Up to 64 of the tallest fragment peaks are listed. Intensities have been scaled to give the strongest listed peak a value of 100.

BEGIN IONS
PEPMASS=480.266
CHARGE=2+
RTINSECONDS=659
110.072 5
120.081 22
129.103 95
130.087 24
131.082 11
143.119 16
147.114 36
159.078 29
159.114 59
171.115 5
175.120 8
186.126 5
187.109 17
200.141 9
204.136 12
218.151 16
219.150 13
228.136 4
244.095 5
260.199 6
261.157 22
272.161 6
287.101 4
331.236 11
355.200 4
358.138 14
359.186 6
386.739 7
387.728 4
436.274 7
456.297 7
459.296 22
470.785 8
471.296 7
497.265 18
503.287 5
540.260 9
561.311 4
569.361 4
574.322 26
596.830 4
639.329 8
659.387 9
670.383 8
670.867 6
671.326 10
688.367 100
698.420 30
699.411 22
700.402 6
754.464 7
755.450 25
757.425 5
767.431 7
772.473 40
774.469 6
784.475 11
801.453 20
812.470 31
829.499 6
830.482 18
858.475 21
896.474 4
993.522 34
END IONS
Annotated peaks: 129.103 (y1-H2O) | 130.087 (y1-NH3) | 131.082 (a2) | 147.114 (y1) | 159.078 (b2) | 200.141 (y2-H2O) | 218.151 (y2) | 244.095 (internal-DGA) | 272.161 (b3) | 287.101 (internal-NDG) | 331.236 (y3) | 358.138 (internal-NDGA) | 459.296 (y5) | 574.322 (y6) | 688.367 (y7) | 801.453 (y8) | 858.475 (y9)
ID: TGINDGALAK
ID confidence: 99%
Chemical formula: C40H70N12O15
Protein: Nicotinate-nucleotide--dimethylbenzimidazole phosphoribosyltransferase (cobT, A0A8S0XBY8)
Position in protein: 214-223
Species: Acididesulfobacillus acetoxydans
Observed mass: 958.517 Da
Cleavage: one end was not made by the enzyme
Order not shown by the fragments: G6-A7

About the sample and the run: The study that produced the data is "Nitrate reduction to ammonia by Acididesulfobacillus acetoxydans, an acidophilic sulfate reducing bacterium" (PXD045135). Sample: Acididesulfobacillus acetoxydans. Peptides were produced with trypsin as the protease. MS/MS on Orbitrap Exploris 480, fragmentation by HCD.